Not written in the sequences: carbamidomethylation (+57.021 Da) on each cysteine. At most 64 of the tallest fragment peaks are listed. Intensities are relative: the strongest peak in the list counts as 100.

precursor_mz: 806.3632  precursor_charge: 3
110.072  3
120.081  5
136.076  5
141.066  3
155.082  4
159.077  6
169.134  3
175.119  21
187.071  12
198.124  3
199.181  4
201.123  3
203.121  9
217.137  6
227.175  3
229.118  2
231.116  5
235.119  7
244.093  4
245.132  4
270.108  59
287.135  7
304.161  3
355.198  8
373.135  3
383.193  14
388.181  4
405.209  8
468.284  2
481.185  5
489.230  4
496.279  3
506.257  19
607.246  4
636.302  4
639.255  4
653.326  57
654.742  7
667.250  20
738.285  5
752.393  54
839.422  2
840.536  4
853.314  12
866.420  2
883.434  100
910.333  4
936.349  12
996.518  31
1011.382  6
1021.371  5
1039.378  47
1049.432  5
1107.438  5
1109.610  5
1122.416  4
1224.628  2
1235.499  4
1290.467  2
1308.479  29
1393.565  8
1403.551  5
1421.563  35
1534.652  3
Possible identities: {"GEGEPHMDGEPGDLIMVFTTER": "near certain"}
PTMs: none | Molecular formula: C102H157N27O37S2 | Calculated monoisotopic mass: 2416.0675 Da | Precursor mass error: +0.1 ppm | Explained intensity: 91% | Bonds covered: 18 of 21 | Neutral mass: 2416.068 Da | Order taken from the database: G1-E2, P5-H6, P11-G12
Annotated peaks: 175.119 y1 +R, 304.161 y2 +E, 405.209 y3 +T, 506.257 y4 +T, 653.326 y5 +F, 752.393 y6 +V, 883.434 y7 +M, 996.518 y8 +I, 1109.610 y9 +L, 1224.628 y10 +D, 187.071 b2 +GE, 244.093 b3 +G, 373.135 b4 +E, 607.246 b6 +PH, 738.285 b7 +M, 853.314 b8 +D, 910.333 b9 +G, 1039.378 b10 +E, 1308.479 b13 +PGD, 654.742 b13++, 1421.563 b14 +L, 1534.652 b15 +I, 287.135 y2-NH3, 388.181 y3-NH3, 489.230 y4-NH3, 636.302 y5-NH3, 1021.371 b10-H2O, 1290.467 b13-H2O, 1403.551 b14-H2O, 159.077 a2, 1011.382 a10, 1393.565 a14, 155.082 internal PG, 199.181 internal LI-CO, 201.123 internal DL-CO, 203.121 internal MV-CO, 217.137 internal IM-CO, 227.175 internal LI, 229.118 internal DL, 231.116 internal MV, 235.119 internal PH, 245.132 internal IM, 270.108 internal PGD, 383.193 internal PGDL, 481.185 internal PHMD, 496.279 internal PGDLI, 667.250 internal PHMDGE, 110.072 imm(H), 120.081 imm(F)

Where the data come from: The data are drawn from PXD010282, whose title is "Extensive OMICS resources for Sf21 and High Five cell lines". Species listed for the study: Spodoptera frugiperda and Trichoplusia ni. Conditions of this sample: strain: Sf21; material: cells; extract: tryptic peptides, high pH reversed-phase prefractionated; method: MaxQuant Andromeda peak list, HCD FTMS. The peptides come from proteins digested with trypsin. Where isotope peaks gave a fragment's charge, it was converted to its singly charged m/z.